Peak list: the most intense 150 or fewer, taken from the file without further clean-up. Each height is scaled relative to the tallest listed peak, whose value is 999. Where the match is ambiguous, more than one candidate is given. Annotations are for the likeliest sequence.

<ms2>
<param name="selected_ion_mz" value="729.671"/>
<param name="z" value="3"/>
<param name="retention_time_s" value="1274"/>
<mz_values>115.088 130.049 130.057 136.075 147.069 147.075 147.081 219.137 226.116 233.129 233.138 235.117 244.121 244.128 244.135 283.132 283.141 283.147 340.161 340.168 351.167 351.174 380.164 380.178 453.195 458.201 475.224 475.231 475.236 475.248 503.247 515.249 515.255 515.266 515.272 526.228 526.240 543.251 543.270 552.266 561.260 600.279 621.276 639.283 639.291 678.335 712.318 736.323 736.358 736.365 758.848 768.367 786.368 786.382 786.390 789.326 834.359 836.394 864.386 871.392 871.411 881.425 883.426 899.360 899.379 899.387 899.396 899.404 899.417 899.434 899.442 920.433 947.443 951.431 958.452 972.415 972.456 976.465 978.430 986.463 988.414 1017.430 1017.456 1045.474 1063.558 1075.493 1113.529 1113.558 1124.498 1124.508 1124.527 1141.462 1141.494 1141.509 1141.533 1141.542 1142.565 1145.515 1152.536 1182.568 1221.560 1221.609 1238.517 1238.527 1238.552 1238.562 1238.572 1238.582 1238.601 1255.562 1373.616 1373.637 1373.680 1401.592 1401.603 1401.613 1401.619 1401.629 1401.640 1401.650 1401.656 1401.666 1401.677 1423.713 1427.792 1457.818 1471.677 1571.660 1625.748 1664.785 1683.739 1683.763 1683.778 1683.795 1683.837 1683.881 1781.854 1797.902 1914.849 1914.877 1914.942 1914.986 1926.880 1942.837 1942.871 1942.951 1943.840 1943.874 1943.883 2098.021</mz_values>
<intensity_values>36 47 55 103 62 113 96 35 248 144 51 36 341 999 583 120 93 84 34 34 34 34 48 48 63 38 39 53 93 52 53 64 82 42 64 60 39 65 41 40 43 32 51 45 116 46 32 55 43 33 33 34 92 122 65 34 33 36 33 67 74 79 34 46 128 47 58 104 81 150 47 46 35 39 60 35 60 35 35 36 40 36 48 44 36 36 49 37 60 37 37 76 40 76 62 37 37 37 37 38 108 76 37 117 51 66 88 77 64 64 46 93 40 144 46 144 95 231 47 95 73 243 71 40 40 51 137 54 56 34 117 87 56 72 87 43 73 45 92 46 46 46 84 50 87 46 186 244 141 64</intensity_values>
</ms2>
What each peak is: 130.05 y1-NH3, 136.08 immonium Y, 147.08 y1, 233.13 a2, 244.13 y2, 283.14 PQG internal, 340.16 PQGG internal, 380.18 b3-H2O, 552.27 b5, 561.26 y5, 600.28 PYPQGG internal, 621.28 b6-H2O, 639.29 b6, 786.38 y7, 871.41 a8, 899.40 b8, 972.46 b18^2, 978.43 b9-H2O, 1124.50 b10, 1238.56 b12, 1373.64 a13, 1401.62 b13, 1683.76 b16, 1926.88 y18, 1943.87 b18
Top hit: YPHGPSPYPQGGYPQGPYPQ
Certainty: 90%
Other possibilities: n/a
PTMs: none | Elemental formula: C103H135N25O29 | Explained intensity: 25% | Backbone bonds with an ion: 11 of 19 | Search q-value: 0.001 | Source protein: Protein lifeguard 1 (GRINA, Q7Z429) | Protein's organism: Homo sapiens | Neutral mass: 2185.991 Da

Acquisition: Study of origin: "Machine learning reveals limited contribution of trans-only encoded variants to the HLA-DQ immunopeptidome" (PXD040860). Sample organism: Homo sapiens. The sample: run type: fraction series; strain: IHW09043; material: HLA-homozygous B lymphoblastoid cells; medium: RPMI with 15% fetal bovine serum and sodium pyruvate; extract: HLA-DQ-bound peptides (SPVL3 antibody affinity eluate); fraction: RP-HPLC fraction 20. Data were acquired on peptides that had not been treated with a protease. Data acquired on TripleTOF 5600.